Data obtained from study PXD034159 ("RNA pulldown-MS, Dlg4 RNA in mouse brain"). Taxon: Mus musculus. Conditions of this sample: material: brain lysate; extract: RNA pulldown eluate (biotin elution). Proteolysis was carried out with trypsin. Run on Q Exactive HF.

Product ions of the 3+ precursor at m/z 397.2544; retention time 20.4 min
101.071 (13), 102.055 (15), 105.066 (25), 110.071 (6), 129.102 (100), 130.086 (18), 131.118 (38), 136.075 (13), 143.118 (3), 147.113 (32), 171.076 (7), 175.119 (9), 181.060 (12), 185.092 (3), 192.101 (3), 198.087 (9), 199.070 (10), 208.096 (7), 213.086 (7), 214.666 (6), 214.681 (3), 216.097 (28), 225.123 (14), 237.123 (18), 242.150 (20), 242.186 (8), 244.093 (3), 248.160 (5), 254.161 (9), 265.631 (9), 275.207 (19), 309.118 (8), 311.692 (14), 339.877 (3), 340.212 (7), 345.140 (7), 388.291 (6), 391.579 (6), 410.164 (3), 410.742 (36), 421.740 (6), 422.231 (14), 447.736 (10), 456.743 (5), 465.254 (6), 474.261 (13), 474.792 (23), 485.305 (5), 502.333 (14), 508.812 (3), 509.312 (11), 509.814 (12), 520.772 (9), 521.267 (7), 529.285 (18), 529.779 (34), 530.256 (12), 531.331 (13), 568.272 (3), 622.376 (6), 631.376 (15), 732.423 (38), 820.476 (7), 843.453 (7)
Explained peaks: y1 = 175.119 | y5 = 622.376 | y5++ = 311.692 | y7 = 820.476 | y7++ = 410.742 | y8++ = 474.792 | y9++ = 531.331 | b2 = 242.186 | y2-H2O = 254.161 | precursor-NH3+++ = 391.579
Possible identities:
1) KLKPTPPRPR	fairly confident
Modifications: none; Elemental formula: C54H96N18O12; Precursor mass error: -3.5 ppm; Matched intensity: 15%; Bonds covered: 5 of 9; Protein: Protein spire homolog 1 (Spire1, Q52KF3); Species: Mus musculus; Observed mass: 1188.741 Da; Residues the ladder does not order: P4-T5, P6-P9